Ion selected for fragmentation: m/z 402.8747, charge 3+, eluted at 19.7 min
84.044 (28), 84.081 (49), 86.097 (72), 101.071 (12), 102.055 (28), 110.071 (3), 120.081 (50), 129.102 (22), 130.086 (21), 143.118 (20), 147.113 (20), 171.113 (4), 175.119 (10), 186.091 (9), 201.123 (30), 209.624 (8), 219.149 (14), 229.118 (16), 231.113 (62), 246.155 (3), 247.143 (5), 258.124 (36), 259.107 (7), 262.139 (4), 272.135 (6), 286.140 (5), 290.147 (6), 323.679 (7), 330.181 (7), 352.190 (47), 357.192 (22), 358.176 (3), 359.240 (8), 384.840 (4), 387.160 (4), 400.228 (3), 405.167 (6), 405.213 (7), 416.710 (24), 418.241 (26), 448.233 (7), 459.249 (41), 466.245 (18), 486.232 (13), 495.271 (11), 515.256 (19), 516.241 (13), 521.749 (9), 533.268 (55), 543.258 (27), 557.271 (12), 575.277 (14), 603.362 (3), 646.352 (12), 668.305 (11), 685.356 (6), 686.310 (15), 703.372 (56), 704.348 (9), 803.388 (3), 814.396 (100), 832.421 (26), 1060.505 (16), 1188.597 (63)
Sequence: QFVEGLDRDK (99%)
Modified residues: none
Formula: C52H83N15O18
Calculated mass: 1205.6041 Da
Error: -1.5 ppm
Bonds covered: 8 of 9
From protein: Meiotically up-regulated gene 190 protein (SMACR_06218, A0A8S8ZMV7)
Protein positions: 26-35
Organism: Sordaria macrospora
Neutral mass: 1205.602 Da
Order taken from the database: Q1-F2
Assigned peaks: 86.097 imm. L/I; 703.372 y6+; 533.268 y4+; 120.081 imm. F; 84.081 imm. K-NH3; 352.190 y6++; 258.124 b2-H2O+; 201.123 int. VE-CO; 102.055 imm. E; 84.044 imm. E-H2O; 543.258 b5-H2O+; 832.421 y7+; 418.241 y3+; 416.710 y7++; 357.192 b3-H2O+; 129.102 y1-H2O+; 130.086 y1-NH3+; 143.118 int. GL-CO; 147.113 y1+; 515.256 y4-H2O+; 466.245 y8++; 1060.505 b9+; 229.118 int. VE; 219.149 int. FV-CO; 516.241 y4-NH3+; 486.232 b4-H2O+; 646.352 y5+; 101.071 a1+; 521.749 b9-H2O++; 209.624 y3++; 323.679 y5++; 259.107 b2-NH3+; 685.356 y6-H2O+; 272.135 int. DR; 286.140 int. VEG; 247.143 int. FV; 262.139 y2+; 387.160 int. DRD; 171.113 int. GL; 400.228 y3-H2O+; 358.176 b3-NH3+

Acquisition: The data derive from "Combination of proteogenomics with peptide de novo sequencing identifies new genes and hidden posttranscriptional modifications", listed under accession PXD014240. Material from Sordaria macrospora was analysed. Experimental condition: strain: R19027 (wild type); genotype: wild type; genome: PRJNA391581; material: mycelium; time: 7 days; medium: BMM liquid medium; method: trypsin digestion, pH 8. The proteins underwent trypsin digestion.